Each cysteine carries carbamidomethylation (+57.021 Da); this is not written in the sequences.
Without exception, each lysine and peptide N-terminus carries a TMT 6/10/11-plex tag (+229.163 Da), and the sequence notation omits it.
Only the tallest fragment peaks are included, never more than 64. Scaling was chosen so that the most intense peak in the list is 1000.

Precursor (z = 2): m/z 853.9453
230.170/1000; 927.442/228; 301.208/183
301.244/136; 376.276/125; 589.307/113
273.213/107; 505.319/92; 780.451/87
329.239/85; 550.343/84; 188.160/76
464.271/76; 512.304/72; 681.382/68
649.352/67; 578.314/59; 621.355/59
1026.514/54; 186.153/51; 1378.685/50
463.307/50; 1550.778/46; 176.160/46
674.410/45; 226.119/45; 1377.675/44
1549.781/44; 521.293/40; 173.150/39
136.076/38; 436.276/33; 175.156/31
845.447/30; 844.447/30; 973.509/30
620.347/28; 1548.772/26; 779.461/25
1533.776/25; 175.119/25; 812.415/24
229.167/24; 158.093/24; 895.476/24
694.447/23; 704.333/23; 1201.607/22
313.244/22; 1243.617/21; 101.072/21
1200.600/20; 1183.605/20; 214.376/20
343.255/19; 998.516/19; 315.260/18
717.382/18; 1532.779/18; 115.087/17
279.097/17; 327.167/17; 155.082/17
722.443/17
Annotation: y1+ +K 376.276 | y2+ +S 463.307 | y3+ +S 550.343 | y4+ +M 681.382 | y5+ +V 780.451 | y6+ +D 895.476 | y10+ 1243.617 | b1+ +A 301.208 | b2+ +Y 464.271 | b3+ +G 521.293 | b4+ +G 578.314 | b5+ +A 649.352 | b6+ +Y 812.415 | b7+ +D 927.442 | b8+ +V 1026.514 | a1+ 273.213 | a2+ 436.276 | a5+ 621.355 | a8+ 998.516 | Imm-Y 136.076 | whole tag 230.170
Plausible peptides: {"AYGGAYDVMSSK": 0.99}
Modified residues: only the fixed ones
Elemental formula: C70[13C]8H121N15[15N]2O23S
Theoretical neutral mass: 1705.8751 Da
Precursor mass error: +0.6 ppm
Share of listed intensity explained: 60%
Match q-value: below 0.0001
Species: Mus musculus
Observed mass: 1705.876 Da
Residues the ladder does not order: none

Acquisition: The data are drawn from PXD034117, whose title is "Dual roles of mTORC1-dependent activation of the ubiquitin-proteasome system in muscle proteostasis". The sample material stems from Mus musculus. Experimental condition: material: skeletal muscle. Enzymatic digestion was performed using trypsin. The instrument was Q Exactive HF.